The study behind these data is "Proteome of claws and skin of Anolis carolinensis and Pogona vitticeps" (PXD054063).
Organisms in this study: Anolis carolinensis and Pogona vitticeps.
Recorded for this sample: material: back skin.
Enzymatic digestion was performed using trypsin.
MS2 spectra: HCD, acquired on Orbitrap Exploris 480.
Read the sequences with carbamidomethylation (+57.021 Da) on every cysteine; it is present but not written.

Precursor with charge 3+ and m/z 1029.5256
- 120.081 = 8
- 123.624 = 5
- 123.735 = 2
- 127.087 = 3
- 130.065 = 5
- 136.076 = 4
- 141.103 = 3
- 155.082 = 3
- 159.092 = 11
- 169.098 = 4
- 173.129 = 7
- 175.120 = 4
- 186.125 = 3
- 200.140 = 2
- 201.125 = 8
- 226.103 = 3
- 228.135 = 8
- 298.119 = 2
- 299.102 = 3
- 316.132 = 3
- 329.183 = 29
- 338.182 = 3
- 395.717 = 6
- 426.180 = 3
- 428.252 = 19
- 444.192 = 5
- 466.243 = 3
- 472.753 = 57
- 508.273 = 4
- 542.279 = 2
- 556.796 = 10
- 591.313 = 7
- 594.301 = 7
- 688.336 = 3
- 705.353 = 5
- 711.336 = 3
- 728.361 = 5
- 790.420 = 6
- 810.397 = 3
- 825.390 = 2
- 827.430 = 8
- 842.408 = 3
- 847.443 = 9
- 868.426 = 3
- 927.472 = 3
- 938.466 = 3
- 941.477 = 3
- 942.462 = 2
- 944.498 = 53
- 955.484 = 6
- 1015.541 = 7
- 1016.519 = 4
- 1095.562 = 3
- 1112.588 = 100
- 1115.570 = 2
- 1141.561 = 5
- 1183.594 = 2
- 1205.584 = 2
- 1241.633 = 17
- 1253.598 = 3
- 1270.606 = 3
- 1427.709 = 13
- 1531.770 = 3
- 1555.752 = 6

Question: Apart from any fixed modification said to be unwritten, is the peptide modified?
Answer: No, none.

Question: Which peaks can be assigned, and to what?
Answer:
175.12,y1
338.18,y2
466.24,y3
594.30,y4
790.42,y6
395.72,y6 2+
847.44,y7
944.50,y8
472.75,y8 2+
1015.54,y9
508.27,y9 2+
1112.59,y10
556.80,y10 2+
1241.63,y11
1427.71,y12
1555.75,y13
941.48,y16 2+
201.13,b2
329.18,b3
428.25,b4
591.31,b5
705.35,b6
1205.58,b11
1531.77,b14
927.47,y8-NH3
1095.56,y10-NH3
688.34,b6-NH3
173.13,a2
127.09,internal PG-CO
141.10,internal PA-CO
155.08,internal PG
169.10,internal PA
200.14,internal QV-CO
228.14,internal QV
298.12,internal WE-H2O
316.13,internal WE
426.18,internal QWE-H2O
444.19,internal QWE
136.08,imm. Y
159.09,imm. W

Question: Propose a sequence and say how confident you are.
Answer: SIQVYNPTTNSLNVQWEPAPGPVQQYR, almost certain, 99%

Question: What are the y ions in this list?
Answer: y1, y2, y3, y4, y6, y7, y8, y9, y10, y11, y12, y13 and y16.